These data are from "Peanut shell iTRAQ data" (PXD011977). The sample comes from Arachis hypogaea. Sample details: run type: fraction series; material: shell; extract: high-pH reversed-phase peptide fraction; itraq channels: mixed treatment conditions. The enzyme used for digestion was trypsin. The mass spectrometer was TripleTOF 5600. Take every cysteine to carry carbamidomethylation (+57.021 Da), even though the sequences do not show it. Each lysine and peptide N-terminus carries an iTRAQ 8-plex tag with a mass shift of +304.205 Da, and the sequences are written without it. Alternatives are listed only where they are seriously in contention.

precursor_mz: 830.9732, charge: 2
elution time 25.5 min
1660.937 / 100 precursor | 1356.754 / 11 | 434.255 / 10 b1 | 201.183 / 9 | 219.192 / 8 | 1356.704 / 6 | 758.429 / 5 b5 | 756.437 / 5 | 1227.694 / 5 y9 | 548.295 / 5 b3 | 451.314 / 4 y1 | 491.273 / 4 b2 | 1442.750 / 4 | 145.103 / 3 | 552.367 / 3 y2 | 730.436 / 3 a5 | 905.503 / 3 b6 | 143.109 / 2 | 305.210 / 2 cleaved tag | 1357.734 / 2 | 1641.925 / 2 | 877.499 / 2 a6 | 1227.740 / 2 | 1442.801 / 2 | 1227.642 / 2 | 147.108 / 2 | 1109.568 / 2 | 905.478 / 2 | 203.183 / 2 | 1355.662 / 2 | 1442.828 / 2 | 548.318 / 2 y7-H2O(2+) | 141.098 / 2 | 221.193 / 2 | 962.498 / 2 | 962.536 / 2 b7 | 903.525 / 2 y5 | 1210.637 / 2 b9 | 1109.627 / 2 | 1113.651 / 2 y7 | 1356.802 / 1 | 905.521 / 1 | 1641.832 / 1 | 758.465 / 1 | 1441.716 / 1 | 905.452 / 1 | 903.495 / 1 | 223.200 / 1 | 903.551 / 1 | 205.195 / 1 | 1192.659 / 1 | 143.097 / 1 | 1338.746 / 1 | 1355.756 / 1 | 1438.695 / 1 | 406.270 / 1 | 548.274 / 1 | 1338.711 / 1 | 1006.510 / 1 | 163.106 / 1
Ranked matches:
#1 EGGPLFGFTK, probability 99%
Elemental formula: C64[13C]14H121N17[15N]2O20
Monoisotopic mass: 1659.9446 Da
Matched intensity: 60%
Bonds covered: 8 of 9
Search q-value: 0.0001